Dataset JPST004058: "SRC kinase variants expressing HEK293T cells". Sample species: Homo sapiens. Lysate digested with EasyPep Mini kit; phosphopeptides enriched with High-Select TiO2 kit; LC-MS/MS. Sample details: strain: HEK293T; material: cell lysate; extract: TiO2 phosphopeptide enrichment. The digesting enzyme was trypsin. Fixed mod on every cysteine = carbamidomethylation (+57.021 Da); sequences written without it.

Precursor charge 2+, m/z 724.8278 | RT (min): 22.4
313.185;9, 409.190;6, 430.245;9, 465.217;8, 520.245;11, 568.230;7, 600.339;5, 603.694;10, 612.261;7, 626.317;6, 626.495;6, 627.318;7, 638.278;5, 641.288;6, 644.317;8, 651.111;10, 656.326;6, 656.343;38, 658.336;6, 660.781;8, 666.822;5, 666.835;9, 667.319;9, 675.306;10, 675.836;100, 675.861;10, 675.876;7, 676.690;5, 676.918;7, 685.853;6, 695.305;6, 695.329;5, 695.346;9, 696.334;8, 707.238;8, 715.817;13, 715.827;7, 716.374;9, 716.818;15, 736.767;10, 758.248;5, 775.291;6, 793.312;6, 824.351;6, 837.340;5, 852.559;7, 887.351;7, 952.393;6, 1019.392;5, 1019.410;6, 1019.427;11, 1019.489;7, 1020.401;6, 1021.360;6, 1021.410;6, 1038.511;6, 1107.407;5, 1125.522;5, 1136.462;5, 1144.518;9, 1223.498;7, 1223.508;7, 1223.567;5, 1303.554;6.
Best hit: KPSPSES(ph)PEPWK
Probability correct: 95%
Modifications: phosphorylation on S7; Calculated mass: 1447.6385 Da; Precursor mass error: +1.8 ppm; Share of listed intensity explained: 42%; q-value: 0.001; Protein: Chromosome alignment-maintaining phosphoprotein 1 (CHAMP1, Q96JM3); Position in protein: 280-291; Species: Homo sapiens; Residues the ladder does not order: P4-S5, P8-E9, P10-K12
Matched peaks: 430.245 = y3 | 656.343 = y5 | 952.393 = y7 | 1136.462 = y9 | 1223.498 = y10 | 612.261 = y10^2 | 660.781 = y11^2 | 313.185 = b3 | 626.317 = b6 | 793.312 = b7 | 1019.410 = b9 | 1021.410 = y8-H2O | 1125.522 = y10-H3PO4 | 695.329 = b7-H3PO4 | 775.291 = b7-H2O | 675.836 = precursor-H3PO4^2 | 715.817 = precursor-H2O^2